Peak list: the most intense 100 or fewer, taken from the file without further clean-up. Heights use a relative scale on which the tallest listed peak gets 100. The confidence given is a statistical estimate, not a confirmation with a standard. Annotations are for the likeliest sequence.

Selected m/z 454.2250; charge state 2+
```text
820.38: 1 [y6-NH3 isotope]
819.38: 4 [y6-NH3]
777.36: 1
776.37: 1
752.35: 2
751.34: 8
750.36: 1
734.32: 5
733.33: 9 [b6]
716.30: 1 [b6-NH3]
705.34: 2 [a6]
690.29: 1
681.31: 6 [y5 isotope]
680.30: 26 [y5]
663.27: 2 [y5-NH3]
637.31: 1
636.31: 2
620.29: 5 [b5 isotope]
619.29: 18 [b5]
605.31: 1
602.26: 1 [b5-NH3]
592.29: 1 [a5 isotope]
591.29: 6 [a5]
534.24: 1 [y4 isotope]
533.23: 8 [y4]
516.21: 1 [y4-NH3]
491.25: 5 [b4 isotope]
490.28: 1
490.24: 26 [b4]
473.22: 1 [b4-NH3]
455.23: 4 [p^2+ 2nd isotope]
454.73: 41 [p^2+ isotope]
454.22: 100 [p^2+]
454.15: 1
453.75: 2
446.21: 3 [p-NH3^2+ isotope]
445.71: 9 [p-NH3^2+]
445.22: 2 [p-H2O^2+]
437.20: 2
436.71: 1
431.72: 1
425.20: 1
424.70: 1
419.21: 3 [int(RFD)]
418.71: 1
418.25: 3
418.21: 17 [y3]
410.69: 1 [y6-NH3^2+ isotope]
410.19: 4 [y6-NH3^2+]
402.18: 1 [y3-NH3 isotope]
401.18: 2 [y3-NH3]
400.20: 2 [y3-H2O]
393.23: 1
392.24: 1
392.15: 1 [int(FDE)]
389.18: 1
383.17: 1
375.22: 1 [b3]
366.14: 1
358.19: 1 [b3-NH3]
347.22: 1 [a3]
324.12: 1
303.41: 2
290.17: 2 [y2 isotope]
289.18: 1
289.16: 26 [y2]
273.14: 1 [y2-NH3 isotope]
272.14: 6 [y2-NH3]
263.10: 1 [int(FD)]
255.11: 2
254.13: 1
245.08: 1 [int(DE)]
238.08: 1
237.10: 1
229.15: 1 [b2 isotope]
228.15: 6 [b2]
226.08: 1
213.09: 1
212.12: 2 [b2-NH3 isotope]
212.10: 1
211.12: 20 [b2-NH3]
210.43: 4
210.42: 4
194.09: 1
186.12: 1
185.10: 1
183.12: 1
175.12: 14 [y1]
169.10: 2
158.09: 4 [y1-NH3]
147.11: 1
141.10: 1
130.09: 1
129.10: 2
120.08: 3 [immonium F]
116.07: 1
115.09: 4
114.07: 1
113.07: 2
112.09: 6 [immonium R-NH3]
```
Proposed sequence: ARFDENR
Conf.: 0.99
Could also be: n/a
Modifications: none
Precursor error: +5.1 ppm
Intensity explained: 84%
Backbone bonds with an ion: 5 of 6
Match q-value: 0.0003
Source protein: NADH dehydrogenase [ubiquinone] 1 beta subcomplex subunit 9 (ND-B22, Q9VJZ4)
Organism: Drosophila melanogaster
Order not shown by the fragments: A1-R2

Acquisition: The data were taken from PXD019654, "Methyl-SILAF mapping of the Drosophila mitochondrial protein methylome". The specimen is from Drosophila melanogaster. The digest was prepared with trypsin. Fragmentation was done with HCD.